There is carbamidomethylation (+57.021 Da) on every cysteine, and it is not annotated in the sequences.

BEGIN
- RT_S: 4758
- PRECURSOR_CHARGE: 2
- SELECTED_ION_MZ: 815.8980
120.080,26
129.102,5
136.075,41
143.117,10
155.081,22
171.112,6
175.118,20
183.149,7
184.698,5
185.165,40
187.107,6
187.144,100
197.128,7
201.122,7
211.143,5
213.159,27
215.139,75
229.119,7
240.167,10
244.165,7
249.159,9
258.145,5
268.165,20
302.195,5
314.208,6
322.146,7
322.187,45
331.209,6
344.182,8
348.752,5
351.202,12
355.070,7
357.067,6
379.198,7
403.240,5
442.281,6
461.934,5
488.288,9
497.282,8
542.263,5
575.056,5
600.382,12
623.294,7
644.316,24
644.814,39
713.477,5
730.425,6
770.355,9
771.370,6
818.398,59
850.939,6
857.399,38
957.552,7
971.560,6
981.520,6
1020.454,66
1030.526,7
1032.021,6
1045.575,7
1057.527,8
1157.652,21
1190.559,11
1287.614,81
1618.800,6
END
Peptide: TLEPGIYSFWDFR
Confidence: near certain
Other candidates: -
Modified residues: none
Chemical formula: C79H107N17O21
Theoretical neutral mass: 1629.7827 Da
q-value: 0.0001
Protein match: Sll0815 protein (sll0815, P74042)
Residues: 47-59
Organism: Synechocystis sp.
Order not fixed by the main ion series: T1-L2, G5-I6, W10-D11
Ion assignments: 175.118 [y1] | 322.187 [y2] | 623.294 [y4] | 770.355 [y5] | 857.399 [y6] | 1020.454 [y7] | 1190.559 [y9] | 1287.614 [y10] | 644.316 [y10^2] | 215.139 [b2] | 344.182 [b3] | 197.128 [b2-18] | 187.144 [a2] | 143.117 [internal-GI-28] | 155.081 [internal-PG] | 171.112 [internal-GI] | 268.165 [internal-PGI] | 120.080 [immonium F] | 136.075 [immonium Y]

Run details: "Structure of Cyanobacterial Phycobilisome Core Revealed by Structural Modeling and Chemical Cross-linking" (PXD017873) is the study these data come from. The sample is from Synechocystis sp. PCC 6803 substr. GT-S. Sample details: treatment: BS3 chemical cross-linking. Protease: trypsin. MS instrument: Q Exactive HF.